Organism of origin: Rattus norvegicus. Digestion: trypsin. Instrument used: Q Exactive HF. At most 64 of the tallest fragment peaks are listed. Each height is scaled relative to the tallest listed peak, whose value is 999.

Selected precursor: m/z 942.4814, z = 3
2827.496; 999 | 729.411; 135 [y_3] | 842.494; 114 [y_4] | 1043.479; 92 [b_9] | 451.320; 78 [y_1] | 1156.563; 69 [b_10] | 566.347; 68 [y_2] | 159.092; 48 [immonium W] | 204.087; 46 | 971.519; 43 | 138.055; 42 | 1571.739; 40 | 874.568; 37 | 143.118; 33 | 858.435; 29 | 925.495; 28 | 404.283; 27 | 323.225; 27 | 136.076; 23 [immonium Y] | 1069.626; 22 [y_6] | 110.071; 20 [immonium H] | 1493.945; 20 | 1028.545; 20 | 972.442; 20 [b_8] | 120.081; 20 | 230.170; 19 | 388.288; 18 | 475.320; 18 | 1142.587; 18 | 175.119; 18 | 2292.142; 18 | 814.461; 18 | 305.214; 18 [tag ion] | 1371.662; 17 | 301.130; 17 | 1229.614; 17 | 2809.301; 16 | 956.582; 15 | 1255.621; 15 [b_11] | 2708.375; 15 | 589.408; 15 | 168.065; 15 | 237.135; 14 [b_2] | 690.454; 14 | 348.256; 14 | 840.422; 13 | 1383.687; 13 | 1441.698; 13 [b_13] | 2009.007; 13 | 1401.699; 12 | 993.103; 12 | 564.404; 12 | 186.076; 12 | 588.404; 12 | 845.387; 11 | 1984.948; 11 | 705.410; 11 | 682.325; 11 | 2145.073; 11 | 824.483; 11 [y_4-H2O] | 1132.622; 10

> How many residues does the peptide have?
Residue count: 21.

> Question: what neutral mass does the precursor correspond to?
With 1.00728 as the proton mass, (m/z − 1.00728) × 3 = 2824.422 Da.

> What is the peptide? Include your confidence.
  VHTVEDYQAIVDAEWNILYDK(tmtpro) (confidence 0.99)

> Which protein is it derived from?
T-complex protein 1 subunit eta (Cct7, A0A8I6AR12), residues 257 to 277; number of other genes with the same peptide: 1.